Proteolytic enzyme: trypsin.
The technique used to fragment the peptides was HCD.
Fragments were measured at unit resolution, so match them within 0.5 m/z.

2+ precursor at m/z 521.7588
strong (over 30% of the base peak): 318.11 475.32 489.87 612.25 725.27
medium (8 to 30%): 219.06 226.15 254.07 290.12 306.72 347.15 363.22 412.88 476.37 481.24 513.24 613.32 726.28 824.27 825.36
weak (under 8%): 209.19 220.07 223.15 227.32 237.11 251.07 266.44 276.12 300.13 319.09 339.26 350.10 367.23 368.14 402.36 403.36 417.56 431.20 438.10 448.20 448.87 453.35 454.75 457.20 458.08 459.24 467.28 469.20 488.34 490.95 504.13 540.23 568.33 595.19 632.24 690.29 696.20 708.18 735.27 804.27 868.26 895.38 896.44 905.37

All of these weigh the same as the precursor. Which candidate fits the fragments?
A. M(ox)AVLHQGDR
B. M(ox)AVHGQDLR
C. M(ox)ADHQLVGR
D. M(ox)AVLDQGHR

Answer A: M(ox)AVLHQGDR. How many b and y ions does each candidate match? 17 for A, 12 for B, 7 for C and 12 for D.

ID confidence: 99%
Matched peaks:
- 219.06: b2
- 290.12: y2 or a3
- 300.13: b3-H2O
- 306.72: y5++
- 318.11: b3
- 347.15: y3
- 363.22: y6++
- 412.88: y7++
- 431.20: b4
- 448.20: y8++
- 457.20: y4-H2O
- 475.32: y4
- 540.23: a5
- 568.33: b5
- 595.19: y5-NH3
- 612.25: y5
- 613.32: y5 M+1
- 725.27: y6
- 726.28: y6 M+1
- 735.27: b7-H2O
- 824.27: y7
- 825.36: y7 M+1
- 895.38: y8
- 896.44: y8 M+1